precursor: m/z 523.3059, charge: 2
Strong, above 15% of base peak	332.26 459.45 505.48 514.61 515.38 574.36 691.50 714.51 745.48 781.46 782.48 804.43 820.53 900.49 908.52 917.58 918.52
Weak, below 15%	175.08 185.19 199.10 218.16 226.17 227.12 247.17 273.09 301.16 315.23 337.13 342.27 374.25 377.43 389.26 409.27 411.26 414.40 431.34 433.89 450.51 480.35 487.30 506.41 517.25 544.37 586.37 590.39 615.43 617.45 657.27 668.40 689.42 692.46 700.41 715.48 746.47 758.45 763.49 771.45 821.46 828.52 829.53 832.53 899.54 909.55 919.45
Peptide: KPEFLVNAK
Posterior probability: 0.99
Calculated mass: 1044.5968 Da
Error: +0.4 ppm
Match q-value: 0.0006
Precursor neutral mass: 1044.597 Da
Order not fixed by the main ion series: none
Identified fragments: 218.16 [y2]; 226.17 [b2]; 315.23 [y3-NH3]; 332.26 [y3]; 431.34 [y4]; 459.45 [y8++]; 514.61 [prec-H2O++]; 544.37 [y5]; 615.43 [b5]; 691.50 [y6]; 692.46 [y6 M+1]; 714.51 [b6]; 715.48 [b6 M+1]; 820.53 [y7]; 821.46 [y7 M+1]; 828.52 [b7]; 899.54 [b8]; 917.58 [y8]; 918.52 [y8 M+1]

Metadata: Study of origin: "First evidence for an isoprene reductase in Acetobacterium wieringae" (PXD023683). Protease: trypsin. Fragment spectra were generated by HCD and measured on Orbitrap Fusion Lumos. Fragment m/z values are accurate only to about 0.5.